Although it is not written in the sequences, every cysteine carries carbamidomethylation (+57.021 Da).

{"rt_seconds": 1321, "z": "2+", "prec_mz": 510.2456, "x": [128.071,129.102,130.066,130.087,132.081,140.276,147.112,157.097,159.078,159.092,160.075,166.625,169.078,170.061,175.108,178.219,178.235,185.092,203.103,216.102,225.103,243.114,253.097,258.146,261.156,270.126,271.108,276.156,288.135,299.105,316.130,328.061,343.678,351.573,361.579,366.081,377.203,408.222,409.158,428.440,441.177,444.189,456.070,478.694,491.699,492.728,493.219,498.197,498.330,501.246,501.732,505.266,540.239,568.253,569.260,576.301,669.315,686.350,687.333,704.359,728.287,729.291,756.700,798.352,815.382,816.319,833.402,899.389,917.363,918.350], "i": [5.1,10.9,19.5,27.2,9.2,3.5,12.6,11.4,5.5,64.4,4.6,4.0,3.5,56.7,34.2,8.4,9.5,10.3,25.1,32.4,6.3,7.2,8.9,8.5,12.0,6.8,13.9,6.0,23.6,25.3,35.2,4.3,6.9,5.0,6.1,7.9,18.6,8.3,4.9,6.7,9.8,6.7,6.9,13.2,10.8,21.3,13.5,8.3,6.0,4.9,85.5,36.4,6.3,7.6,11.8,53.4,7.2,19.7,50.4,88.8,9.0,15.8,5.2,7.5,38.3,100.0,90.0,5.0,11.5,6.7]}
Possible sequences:
1. WEQAGATEK (prob. 99%)
Modified residues: none
Molecular formula: C44H66N12O16
Calculated monoisotopic mass: 1018.4720 Da
Bonds covered: 7 of 8
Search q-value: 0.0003
Neutral mass: 1018.477 Da
Peak assignments: 833.402 y8+ | 704.359 y7+ | 501.732 precursor-NH3++ | 159.092 immonium W | 576.301 y6+ | 687.333 y7-NH3+ | 505.266 y5+ | 316.130 b2+ | 130.087 y1-NH3+ | 288.135 a2+ | 686.350 y7-H2O+ | 377.203 y3+ | 147.112 y1+ | 129.102 y1-H2O+ | 258.146 y2-H2O+ | 498.197 b4-NH3+ | 343.678 y7-H2O++ | 444.189 b3+ | 276.156 y2+
Further peaks fit a co-eluting peptide: TTSCCFGGK (2+), giving 203.103 b2+ | 261.156 y3+ | 408.222 y4+ | 568.253 y5+ | 728.287 y6+

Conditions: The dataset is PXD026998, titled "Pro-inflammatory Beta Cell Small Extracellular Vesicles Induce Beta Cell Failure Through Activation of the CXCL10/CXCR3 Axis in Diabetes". Organism: Mus musculus. Conditions of this sample: strain: MIN6; material: small extracellular vesicles from beta cells; treatment: pro-inflammatory cytokines. The protein sample was treated with trypsin for digestion. Mass spectrometer: Orbitrap Fusion Lumos. Fragmentation method: HCD.